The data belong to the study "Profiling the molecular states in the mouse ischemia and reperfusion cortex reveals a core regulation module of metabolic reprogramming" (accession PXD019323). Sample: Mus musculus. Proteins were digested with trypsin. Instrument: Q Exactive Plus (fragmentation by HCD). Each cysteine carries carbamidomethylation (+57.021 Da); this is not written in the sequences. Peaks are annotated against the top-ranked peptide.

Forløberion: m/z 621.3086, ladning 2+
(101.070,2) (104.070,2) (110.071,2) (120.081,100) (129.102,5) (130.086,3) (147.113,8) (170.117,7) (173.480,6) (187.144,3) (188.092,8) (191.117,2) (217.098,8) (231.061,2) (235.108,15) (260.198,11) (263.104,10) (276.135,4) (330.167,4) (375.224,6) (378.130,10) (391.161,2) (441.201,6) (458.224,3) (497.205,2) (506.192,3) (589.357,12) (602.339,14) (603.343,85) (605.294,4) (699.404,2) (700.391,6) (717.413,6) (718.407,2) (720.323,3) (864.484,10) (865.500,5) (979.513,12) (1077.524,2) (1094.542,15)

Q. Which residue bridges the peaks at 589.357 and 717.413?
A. The gap equals 128.056 and corresponds to glutamine (Q), which has a residue mass of 128.059.

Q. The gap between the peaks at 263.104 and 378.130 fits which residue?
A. The difference is 115.026, which corresponds to aspartate (D), residue mass 115.027.

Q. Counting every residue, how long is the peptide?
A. Peptide length = 9 residues.

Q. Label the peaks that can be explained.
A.
120.08	imm(F)
1094.54	y8
235.11	a2
979.51	y7
589.36	y4
260.20	y2
378.13	b3
263.10	b2
864.48	y6
147.11	y1
375.22	y3
717.41	y5
700.39	y5-NH3
129.10	y1-H2O
330.17	internal K[+86.0368]D
276.14	internal FQ
605.29	internal DFQK[+86.0368]
506.19	internal DDFQ
130.09	y1-NH3
458.22	internal QK[+86.0368]D
101.07	imm(Q)
231.06	internal DD
391.16	internal DFQ
699.40	y5-H2O

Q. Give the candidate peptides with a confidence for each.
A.
  FDDFQK[+86.0368]DLK (90%)

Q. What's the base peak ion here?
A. m/z 120.081: imm(F), the immonium ion of phenylalanine.

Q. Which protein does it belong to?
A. Spectrin alpha chain, non-erythrocytic 1 (Sptan1, P16546), residues 1133 to 1141.

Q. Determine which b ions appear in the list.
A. b2 and b3.